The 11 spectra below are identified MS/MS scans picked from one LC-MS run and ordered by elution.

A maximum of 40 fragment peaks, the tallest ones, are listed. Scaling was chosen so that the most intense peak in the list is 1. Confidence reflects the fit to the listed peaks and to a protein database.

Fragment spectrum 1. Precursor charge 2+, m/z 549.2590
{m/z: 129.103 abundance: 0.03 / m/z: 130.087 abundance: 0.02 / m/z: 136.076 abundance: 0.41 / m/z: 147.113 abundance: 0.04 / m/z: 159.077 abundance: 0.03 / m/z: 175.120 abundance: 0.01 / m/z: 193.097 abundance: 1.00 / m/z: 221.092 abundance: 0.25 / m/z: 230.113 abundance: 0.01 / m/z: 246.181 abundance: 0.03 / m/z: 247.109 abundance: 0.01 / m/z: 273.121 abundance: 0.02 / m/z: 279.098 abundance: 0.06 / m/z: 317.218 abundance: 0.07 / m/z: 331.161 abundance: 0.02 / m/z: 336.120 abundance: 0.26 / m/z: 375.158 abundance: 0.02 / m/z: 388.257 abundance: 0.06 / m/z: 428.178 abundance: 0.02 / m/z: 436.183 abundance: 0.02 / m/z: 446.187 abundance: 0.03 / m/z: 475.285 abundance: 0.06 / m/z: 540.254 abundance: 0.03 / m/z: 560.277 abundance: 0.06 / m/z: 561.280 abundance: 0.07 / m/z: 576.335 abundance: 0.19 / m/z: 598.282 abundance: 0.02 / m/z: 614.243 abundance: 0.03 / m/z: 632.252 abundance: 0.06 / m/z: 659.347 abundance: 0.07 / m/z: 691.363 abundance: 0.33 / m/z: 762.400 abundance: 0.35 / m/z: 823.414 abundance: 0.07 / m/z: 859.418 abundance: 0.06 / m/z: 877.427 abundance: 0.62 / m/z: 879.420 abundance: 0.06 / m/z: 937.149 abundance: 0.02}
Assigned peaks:
mz,ion
147.113,y1 +K
246.181,y2 +V
317.218,y3 +A
388.257,y4 +A
475.285,y5 +S
576.335,y6 +T
691.363,y7 +D
762.400,y8 +A
877.427,y9 +D
221.092,b2 +GY
336.120,b3 +D
129.103,y1-18
130.087,y1-17
859.418,y9-18
193.097,a2
540.254,prec-18^2
159.077,int(SA)
230.113,int(SAA)
279.098,int(YD)
331.161,int(TSAA)
136.076,imm. Y
Best candidate: GYDADTSAAVK, 99%
Share of listed intensity explained: 87%
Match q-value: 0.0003
Residues the ladder does not order: G1-Y2

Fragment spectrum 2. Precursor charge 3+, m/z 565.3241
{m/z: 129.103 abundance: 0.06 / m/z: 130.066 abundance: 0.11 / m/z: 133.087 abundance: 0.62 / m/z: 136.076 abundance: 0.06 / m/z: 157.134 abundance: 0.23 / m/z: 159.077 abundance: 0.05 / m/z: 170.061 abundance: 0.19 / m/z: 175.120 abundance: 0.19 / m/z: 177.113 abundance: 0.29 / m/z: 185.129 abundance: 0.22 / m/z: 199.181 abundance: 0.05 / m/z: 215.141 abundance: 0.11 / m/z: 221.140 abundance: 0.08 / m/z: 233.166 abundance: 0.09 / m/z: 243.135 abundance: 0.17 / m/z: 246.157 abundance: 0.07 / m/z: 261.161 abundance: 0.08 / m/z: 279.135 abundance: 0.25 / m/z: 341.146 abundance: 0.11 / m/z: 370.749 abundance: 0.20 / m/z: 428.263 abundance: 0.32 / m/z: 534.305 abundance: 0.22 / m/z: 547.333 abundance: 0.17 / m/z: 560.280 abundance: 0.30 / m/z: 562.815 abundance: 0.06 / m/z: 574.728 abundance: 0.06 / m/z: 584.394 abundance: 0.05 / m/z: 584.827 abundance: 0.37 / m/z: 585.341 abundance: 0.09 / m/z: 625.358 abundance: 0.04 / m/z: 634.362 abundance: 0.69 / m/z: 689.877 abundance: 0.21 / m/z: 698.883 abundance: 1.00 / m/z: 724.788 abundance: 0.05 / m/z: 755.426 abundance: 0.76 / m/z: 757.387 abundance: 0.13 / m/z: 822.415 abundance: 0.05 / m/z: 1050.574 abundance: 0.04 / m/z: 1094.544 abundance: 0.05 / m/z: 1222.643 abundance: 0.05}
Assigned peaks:
mz,ion
175.120,y1 +R
584.394,y5
370.749,y6^2 +R
428.263,y7^2 +D
534.305,y9^2 +PD
584.827,y10^2 +T
634.362,y11^2 +V
698.883,y12^2 +E
755.426,y13^2 +I
185.129,b2 +AL
1050.574,y9-17
625.358,y11-18^2
689.877,y12-18^2
157.134,a2
215.141,int(IE-28)
243.135,int(IE)
Best candidate: ALIEVTPDDRPALKR, 99%
Share of listed intensity explained: 61%
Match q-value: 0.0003
Residues the ladder does not order: A1-L2, P7-D8, P11-K14

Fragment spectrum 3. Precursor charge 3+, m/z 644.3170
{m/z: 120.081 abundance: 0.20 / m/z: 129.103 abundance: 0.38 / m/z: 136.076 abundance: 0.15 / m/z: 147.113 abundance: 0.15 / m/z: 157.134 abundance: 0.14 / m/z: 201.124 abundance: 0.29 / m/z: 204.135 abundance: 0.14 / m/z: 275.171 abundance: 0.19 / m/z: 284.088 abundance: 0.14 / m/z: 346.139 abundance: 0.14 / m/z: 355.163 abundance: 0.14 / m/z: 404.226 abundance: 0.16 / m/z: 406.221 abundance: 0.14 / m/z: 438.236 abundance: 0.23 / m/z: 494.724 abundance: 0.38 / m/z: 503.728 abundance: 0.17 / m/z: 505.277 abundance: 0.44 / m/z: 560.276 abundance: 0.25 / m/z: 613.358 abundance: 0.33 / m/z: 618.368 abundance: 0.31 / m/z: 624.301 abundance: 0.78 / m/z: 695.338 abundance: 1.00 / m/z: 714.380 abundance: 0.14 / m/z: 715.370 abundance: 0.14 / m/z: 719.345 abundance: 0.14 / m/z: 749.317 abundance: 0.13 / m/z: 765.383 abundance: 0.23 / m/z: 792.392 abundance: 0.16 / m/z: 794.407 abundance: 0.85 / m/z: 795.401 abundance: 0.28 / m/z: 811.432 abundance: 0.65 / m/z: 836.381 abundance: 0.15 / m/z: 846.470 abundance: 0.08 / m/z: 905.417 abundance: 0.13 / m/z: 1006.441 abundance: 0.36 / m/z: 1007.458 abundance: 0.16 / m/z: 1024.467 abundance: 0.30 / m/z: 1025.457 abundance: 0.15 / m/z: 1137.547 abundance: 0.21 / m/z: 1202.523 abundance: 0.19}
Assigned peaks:
mz,ion
147.113,y1 +K
204.135,y2 +G
275.171,y3 +A
438.236,y4 +Y
624.301,y6 +GE
695.338,y7 +A
794.407,y8 +V
836.381,b8
1024.467,b10 +ST
1137.547,b11 +L
129.103,y1-18
503.728,b10-18^2
560.276,b11-18^2
120.081,imm. F
136.076,imm. Y
Best candidate: AGESKDFTSTLVAGEYAGK, 99%
Share of listed intensity explained: 48%
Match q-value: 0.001
Residues the ladder does not order: A1-T8, S9-T10, G14-E15

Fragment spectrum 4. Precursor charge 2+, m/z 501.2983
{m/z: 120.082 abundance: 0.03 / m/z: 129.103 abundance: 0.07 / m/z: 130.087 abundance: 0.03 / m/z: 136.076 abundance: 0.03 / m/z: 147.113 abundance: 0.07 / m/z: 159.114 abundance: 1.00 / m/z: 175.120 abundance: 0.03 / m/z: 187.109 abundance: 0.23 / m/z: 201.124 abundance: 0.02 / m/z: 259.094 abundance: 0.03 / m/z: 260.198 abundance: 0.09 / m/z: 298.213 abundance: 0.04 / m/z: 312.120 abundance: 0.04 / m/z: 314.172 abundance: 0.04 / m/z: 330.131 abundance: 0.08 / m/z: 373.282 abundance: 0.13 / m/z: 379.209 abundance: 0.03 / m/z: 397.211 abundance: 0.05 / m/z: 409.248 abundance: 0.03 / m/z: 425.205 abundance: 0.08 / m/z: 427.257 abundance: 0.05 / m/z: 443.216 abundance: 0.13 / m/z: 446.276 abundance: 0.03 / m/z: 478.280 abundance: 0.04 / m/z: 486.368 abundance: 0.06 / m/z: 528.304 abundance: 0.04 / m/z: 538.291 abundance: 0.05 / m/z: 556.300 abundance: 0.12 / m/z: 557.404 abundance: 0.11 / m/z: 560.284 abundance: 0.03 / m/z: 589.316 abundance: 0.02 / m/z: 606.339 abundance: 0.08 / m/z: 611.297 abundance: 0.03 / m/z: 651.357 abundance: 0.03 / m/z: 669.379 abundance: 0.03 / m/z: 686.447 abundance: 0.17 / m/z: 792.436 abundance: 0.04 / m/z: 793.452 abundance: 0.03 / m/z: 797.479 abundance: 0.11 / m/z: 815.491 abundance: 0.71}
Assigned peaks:
mz,ion
147.113,y1 +K
260.198,y2 +I
373.282,y3 +L
486.368,y4 +L
557.404,y5 +A
686.447,y6 +E
815.491,y7 +E
187.109,b2 +SV
129.103,y1-18
130.087,y1-17
797.479,y7-18
159.114,a2
259.094,int(EE)
298.213,int(ALL)
312.120,int(EEA-18)
314.172,int(EAL)
330.131,int(EEA)
427.257,int(EALL)
443.216,int(EEAL)
Best candidate: SVEEALLIK, 99%
Share of listed intensity explained: 79%
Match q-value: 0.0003
Residues the ladder does not order: S1-V2

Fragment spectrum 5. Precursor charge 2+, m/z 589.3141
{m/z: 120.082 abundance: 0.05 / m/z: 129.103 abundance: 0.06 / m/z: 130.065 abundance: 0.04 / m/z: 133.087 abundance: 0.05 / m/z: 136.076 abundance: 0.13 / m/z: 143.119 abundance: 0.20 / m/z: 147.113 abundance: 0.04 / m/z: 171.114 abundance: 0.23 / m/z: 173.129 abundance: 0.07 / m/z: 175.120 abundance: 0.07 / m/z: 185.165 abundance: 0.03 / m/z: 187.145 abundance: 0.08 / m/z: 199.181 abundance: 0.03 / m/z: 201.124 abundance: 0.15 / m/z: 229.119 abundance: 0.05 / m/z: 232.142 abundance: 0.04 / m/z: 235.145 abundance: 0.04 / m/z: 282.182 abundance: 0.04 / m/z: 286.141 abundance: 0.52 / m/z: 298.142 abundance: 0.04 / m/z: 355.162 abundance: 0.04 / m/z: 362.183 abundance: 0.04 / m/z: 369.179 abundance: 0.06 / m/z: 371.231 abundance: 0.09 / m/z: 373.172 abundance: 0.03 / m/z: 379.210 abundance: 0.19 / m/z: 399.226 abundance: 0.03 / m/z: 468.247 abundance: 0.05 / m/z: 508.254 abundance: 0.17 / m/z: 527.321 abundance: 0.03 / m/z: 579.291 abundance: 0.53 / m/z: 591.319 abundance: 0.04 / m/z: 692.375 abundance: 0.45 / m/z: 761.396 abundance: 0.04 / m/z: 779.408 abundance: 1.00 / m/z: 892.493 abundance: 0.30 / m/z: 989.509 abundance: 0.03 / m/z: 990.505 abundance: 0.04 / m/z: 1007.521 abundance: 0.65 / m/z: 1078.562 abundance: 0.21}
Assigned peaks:
mz,ion
175.120,y1 +R
232.142,y2 +G
379.210,y3 +F
508.254,y4 +E
579.291,y5 +A
692.375,y6 +L
779.408,y7 +S
892.493,y8 +L
1007.521,y9 +D
1078.562,y10 +A
171.114,b2 +VA
286.141,b3 +D
399.226,b4 +L
362.183,y3-17
761.396,y7-18
989.509,y9-18
468.247,b5-18
143.119,a2
371.231,a4
173.129,int(LS-28)
201.124,int(LS)
229.119,int(DL)
120.082,imm. F
990.505,y9-18 13C
Best candidate: VADLSLAEFGR, 99%
Share of listed intensity explained: 87%
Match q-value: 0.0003
Residues the ladder does not order: none

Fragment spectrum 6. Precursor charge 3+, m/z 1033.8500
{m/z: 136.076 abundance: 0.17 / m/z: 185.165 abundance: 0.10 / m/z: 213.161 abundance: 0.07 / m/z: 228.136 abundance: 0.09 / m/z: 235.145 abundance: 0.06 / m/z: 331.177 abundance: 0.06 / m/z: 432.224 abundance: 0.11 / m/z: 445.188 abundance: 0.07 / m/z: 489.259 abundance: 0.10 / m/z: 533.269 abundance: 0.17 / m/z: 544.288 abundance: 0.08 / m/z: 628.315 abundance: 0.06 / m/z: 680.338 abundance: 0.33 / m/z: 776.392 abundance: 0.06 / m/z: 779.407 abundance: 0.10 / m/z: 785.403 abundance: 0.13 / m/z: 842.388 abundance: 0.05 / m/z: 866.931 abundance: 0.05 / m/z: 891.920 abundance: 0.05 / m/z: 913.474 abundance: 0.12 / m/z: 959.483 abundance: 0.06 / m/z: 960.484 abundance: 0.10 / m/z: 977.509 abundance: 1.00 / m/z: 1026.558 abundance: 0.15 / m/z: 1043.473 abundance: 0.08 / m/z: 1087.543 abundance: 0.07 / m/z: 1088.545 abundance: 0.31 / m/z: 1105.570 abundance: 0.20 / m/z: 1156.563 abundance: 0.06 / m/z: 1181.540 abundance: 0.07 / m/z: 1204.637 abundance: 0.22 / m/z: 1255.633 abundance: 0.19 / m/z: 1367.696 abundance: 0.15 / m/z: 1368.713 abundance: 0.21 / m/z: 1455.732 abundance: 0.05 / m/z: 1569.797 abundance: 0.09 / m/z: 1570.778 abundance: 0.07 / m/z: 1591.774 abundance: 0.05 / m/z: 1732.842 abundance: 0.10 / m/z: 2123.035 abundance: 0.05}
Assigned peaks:
mz,ion
432.224,y4
533.269,y5 +T
680.338,y6 +F
779.407,y7 +V
977.509,y9 +PT
489.259,y9^2
1105.570,y10 +Q
1204.637,y11 +V
1367.696,y12 +Y
213.161,b2 +VI
913.474,b9
1026.558,b10 +L
1255.633,b13 +GGD
628.315,b13^2
1368.713,b14 +L
1455.732,b15 +S
1569.797,b17 +GG
785.403,b17^2
1732.842,b18 +Y
866.931,b18^2
2123.035,b21 +YVQ
959.483,y9-18
960.484,y9-17
1087.543,y10-18
1088.545,y10-17
544.288,y10-18^2
1570.778,y14-17
776.392,b17-18^2
185.165,a2
228.136,int(VQ)
136.076,imm. Y
Best candidate: VITGGERAELGGDLSGGYYVQPTVFTGNNK, 99%
Share of listed intensity explained: 90%
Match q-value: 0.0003
Residues the ladder does not order: V1-I2, T3-E9, G11-D13, P22-T23, G27-K30

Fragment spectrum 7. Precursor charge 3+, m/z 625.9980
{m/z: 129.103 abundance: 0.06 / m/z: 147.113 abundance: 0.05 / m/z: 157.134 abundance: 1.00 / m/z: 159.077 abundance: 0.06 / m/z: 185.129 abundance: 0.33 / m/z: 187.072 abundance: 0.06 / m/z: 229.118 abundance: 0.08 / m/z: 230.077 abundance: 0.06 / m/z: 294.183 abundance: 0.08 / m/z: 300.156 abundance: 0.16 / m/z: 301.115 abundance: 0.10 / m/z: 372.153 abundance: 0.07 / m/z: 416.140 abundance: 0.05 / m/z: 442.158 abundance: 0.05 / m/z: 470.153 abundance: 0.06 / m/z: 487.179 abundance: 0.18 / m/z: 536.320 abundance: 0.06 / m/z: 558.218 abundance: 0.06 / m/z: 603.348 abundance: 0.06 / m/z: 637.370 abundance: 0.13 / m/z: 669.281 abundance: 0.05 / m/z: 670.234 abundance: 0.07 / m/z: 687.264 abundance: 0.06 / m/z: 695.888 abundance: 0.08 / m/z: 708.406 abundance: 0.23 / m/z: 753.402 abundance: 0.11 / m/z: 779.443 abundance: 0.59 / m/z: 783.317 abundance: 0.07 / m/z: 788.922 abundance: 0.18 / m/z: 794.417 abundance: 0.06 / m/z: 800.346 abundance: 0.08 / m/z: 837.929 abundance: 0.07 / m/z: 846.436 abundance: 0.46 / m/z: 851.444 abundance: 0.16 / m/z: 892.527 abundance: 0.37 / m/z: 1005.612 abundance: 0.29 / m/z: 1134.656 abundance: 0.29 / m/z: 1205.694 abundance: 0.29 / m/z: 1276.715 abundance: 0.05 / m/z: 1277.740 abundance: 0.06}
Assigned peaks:
mz,ion
147.113,y1 +K
294.183,y2 +F
536.320,y4 +NK
637.370,y5 +T
708.406,y6 +A
779.443,y7 +A
892.527,y8 +I
1005.612,y9 +L
1134.656,y10 +E
1205.694,y11 +A
603.348,y11^2
695.888,y13^2 +NA
753.402,y14^2 +D
788.922,y15^2 +A
846.436,y16^2 +D
185.129,b2 +AL
300.156,b3 +D
129.103,y1-18
837.929,y16-17^2
157.134,a2
159.077,int(DA-28)
187.072,int(DA)
229.118,int(LD)
230.077,int(DN)
301.115,int(ADN)
372.153,int(ADNA)
416.140,int(DADN)
Best candidate: ALDADNAAELIAATNKFK, 99%
Share of listed intensity explained: 84%
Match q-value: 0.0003
Residues the ladder does not order: A1-L2, N6-A7, N15-K16

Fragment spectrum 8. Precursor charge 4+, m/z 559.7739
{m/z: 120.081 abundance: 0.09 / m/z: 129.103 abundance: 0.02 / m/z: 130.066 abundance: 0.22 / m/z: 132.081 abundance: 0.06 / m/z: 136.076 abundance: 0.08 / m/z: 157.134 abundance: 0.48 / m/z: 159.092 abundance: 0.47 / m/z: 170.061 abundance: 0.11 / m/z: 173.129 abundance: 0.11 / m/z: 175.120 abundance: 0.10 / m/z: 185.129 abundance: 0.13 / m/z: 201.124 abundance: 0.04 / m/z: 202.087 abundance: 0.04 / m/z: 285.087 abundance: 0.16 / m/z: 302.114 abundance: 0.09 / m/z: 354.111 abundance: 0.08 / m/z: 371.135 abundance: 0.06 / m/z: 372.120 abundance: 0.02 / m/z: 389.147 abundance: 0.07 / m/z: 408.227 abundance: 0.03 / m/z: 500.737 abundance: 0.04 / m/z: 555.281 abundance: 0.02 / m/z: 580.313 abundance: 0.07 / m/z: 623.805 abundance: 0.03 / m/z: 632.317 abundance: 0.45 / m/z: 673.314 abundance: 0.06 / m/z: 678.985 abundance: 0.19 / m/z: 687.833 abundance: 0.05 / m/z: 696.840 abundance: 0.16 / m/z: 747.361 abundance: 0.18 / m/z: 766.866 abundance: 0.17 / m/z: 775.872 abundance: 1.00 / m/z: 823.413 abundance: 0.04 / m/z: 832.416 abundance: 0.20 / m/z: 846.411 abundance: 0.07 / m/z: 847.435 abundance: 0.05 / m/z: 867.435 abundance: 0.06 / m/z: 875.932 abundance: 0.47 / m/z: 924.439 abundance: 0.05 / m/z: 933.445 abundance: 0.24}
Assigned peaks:
mz,ion
175.120,y1 +R
580.313,y4 +LYE
846.411,y6 +HE
632.317,y10^2
696.840,y11^2 +E
747.361,y12^2 +T
775.872,y13^2 +G
832.416,y14^2 +I
555.281,y14^3
875.932,y15^2 +S
933.445,y16^2 +D
185.129,b2 +AL
623.805,y10-17^2
687.833,y11-18^2
766.866,y13-18^2
823.413,y14-18^2
924.439,y16-18^2
157.134,a2
173.129,int(SI-28)
201.124,int(SI)
302.114,int(WD)
371.135,int(WDS-18)
389.147,int(WDS)
120.081,imm. F
136.076,imm. Y
159.092,imm. W
Best candidate: ALWDSIGTEFGGRHELYER, 99%
Share of listed intensity explained: 81%
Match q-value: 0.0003
Residues the ladder does not order: A1-L2, F10-R13, H14-E15, L16-E18

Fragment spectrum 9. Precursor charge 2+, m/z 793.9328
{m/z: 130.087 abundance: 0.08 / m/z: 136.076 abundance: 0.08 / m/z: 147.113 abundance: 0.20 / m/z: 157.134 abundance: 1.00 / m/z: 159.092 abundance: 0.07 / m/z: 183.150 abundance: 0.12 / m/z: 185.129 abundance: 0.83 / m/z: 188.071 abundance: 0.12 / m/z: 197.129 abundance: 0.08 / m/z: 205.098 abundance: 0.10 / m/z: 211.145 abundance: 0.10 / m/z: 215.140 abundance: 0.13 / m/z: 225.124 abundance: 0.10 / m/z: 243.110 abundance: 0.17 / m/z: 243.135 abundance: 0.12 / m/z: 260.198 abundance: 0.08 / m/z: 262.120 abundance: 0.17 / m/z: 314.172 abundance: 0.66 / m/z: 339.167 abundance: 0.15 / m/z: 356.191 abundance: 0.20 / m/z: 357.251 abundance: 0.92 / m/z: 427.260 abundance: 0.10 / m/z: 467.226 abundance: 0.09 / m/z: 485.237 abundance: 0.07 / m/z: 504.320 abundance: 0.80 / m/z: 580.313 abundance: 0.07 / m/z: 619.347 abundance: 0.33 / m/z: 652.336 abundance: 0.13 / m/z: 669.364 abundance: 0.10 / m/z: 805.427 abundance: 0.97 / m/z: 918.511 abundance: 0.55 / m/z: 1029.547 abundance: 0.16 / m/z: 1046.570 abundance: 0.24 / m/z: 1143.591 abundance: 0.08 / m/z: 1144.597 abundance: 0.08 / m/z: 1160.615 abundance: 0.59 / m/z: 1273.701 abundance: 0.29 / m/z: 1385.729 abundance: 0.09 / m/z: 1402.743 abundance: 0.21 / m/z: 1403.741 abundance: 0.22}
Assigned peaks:
mz,ion
147.113,y1 +K
260.198,y2 +I
357.251,y3 +P
504.320,y4 +F
619.347,y5 +D
805.427,y6 +W
918.511,y7 +I
1046.570,y8 +Q
1160.615,y9 +N
1273.701,y10 +L
1402.743,y11 +E
185.129,b2 +AI
314.172,b3 +E
427.260,b4 +L
669.364,b6 +NQ
130.087,y1-17
1029.547,y8-17
1143.591,y9-17
652.336,b6-17
157.134,a2
183.150,int(PI-28)
211.145,int(PI)
215.140,int(IE-28)
225.124,int(IE-18)
243.110,int(NQ)
243.135,int(IE)
356.191,int(LNQ)
485.237,int(ELNQ)
159.092,imm. W
1144.597,y9-17 13C
1403.741,y11 13C
Best candidate: AIELNQIWDFPIK, 99%
Share of listed intensity explained: 91%
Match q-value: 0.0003
Residues the ladder does not order: A1-I2

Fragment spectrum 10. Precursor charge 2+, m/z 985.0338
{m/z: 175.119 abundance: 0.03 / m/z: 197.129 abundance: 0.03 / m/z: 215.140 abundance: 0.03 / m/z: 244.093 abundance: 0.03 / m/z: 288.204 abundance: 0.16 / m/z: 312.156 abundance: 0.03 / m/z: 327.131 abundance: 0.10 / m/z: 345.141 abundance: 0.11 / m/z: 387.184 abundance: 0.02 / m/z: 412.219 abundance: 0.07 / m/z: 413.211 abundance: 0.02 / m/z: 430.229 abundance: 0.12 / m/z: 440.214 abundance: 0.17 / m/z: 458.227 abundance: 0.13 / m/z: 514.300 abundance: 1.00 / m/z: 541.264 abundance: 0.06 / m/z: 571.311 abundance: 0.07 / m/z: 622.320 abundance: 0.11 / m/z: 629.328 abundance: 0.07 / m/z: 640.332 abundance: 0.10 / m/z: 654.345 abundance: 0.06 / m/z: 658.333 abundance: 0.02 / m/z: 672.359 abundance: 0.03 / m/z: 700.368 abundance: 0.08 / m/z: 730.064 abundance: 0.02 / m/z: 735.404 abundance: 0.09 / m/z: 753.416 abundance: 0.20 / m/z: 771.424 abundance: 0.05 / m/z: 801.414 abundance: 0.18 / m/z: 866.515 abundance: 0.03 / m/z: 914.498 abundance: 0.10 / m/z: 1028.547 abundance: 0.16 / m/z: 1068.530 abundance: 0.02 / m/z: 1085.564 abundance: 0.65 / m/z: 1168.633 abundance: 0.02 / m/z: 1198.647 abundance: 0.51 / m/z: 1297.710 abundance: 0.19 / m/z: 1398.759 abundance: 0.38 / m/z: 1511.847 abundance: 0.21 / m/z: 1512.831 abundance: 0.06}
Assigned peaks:
mz,ion
175.119,y1 +R
288.204,y2 +L
514.300,y4 +PE
629.328,y5 +D
700.368,y6 +A
801.414,y7 +T
914.498,y8 +L
1028.547,y9 +N
1085.564,y10 +G
1198.647,y11 +I
1297.710,y12 +V
1398.759,y13 +T
1511.847,y14 +I
244.093,b3 +AGD
345.141,b4 +T
458.227,b5 +I
571.311,b6 +I
672.359,b7 +T
771.424,b8 +V
1068.530,y10-17
327.131,b4-18
440.214,b5-18
654.345,b7-18
753.416,b8-18
430.229,a5
197.129,int(TI-18)
215.140,int(TI)
Best candidate: AGDTIITVIGNLTADPELR, 99%
Share of listed intensity explained: 88%
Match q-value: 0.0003
Residues the ladder does not order: A1-D3, P16-E17

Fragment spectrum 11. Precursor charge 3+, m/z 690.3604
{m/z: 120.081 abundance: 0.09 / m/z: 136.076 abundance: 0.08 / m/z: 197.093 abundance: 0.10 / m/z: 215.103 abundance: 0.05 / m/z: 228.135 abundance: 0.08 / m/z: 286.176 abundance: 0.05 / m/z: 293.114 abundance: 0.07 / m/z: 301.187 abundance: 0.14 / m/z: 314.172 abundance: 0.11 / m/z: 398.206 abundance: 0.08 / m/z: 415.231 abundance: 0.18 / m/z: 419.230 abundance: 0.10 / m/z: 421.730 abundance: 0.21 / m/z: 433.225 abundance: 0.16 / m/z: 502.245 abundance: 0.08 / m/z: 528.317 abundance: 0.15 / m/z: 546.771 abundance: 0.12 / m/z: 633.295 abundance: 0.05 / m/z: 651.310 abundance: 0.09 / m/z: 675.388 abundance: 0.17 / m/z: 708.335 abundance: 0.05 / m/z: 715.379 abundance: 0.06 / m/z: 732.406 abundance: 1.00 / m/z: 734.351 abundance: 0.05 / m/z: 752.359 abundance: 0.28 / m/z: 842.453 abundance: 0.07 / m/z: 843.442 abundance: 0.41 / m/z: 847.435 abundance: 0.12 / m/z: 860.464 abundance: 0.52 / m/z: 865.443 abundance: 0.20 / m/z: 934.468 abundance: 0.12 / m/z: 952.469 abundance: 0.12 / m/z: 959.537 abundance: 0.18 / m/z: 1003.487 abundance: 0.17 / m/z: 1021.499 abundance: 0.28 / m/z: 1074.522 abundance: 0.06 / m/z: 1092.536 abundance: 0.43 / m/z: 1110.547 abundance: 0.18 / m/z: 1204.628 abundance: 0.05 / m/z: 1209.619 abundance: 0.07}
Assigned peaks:
mz,ion
301.187,y3 +GPK
415.231,y4 +N
528.317,y5 +L
675.388,y6 +F
732.406,y7 +G
860.464,y8 +Q
959.537,y9 +V
1204.628,y12 +SSA
215.103,b2 +[Acetyl]-TA
314.172,b3 +V
651.310,b6 +AEH
752.359,b7 +T
865.443,b8 +I
433.225,b8^2
952.469,b9 +S
1110.547,b11 +SA
1209.619,b12 +V
398.206,y4-17
715.379,y7-17
843.442,y8-17
197.093,b2-18
633.295,b6-18
734.351,b7-18
847.435,b8-18
934.468,b9-18
1021.499,b10-18
1092.536,b11-18
546.771,b11-18^2
286.176,a3
228.135,int(VQ)
120.081,imm. F
Best candidate: [Acetyl]-TAVAEHTISSAVQGFLNGPK, 99%
Share of listed intensity explained: 86%
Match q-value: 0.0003
Residues the ladder does not order: T1-A2, A4-H6, S10-A11, G18-K20

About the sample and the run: Proteins were digested with trypsin. Fragmentation was carried out by HCD, with Q Exactive as the instrument.